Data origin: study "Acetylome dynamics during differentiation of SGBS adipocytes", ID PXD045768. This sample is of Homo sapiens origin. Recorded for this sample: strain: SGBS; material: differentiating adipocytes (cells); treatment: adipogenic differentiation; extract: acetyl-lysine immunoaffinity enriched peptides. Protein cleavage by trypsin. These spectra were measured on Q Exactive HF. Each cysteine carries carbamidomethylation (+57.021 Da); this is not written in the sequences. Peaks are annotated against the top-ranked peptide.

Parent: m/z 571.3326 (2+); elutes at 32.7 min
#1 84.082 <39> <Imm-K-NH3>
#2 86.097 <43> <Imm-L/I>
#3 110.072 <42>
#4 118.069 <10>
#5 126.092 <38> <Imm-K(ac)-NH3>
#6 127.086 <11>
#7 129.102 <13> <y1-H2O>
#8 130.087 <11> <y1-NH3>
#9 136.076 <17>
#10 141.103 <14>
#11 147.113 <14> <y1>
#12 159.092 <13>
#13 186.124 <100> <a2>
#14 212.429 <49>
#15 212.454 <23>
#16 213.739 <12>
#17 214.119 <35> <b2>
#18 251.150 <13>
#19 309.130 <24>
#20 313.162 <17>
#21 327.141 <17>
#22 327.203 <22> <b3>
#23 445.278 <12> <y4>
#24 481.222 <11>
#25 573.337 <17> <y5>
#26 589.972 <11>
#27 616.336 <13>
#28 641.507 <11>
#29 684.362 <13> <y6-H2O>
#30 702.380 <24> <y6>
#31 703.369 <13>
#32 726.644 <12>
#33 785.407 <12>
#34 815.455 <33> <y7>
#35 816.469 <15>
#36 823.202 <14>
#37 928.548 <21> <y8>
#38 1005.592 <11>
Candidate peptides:
- NVLLEQGK[Acetyl]AK	very strong
Calculated mass: 1140.6503 Da
Precursor error: +0.3 ppm
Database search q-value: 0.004
From protein: Citrate synthase, mitochondrial (CS, O75390)
Location: 386-395
Species: Homo sapiens
Specificity: one end was not made by the enzyme